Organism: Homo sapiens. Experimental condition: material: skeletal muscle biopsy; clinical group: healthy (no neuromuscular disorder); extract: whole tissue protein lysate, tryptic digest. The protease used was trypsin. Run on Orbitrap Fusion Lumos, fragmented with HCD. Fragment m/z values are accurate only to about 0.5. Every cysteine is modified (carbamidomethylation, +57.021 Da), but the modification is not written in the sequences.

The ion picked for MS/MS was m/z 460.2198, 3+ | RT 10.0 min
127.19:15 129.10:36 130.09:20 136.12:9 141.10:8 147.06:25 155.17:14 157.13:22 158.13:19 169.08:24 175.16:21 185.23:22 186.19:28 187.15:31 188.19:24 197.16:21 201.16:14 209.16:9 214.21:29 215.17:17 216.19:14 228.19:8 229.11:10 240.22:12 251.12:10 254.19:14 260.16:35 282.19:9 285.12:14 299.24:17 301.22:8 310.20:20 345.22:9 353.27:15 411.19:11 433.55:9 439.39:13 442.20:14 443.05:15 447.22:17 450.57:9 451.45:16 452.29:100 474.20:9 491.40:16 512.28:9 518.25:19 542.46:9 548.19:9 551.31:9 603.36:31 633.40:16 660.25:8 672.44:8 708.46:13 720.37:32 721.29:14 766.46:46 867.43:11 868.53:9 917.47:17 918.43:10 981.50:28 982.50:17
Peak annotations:
* 147.06 = y1
* 310.20 = y2
* 447.22 = y3
* 518.25 = y4
* 633.40 = y5
* 720.37 = y6
* 867.43 = y7
* 981.50 = y8
* 491.40 = y8(2+)
* 214.21 = b2
* 285.12 = b3
* 512.28 = b5
* 129.10 = y1-H2O
* 197.16 = b2-NH3
* 186.19 = a2
* 136.12 = Imm-Y
* 721.29 = y6 iso1
* 982.50 = y8 iso1
Peptide candidates:
* VNALNM[Oxidation]SDAHYK (prob. 99%)
Calculated monoisotopic mass: 1377.6347 Da | Explained intensity: 31% | Bond coverage: 10 of 11 | Order not shown by the fragments: V1-N2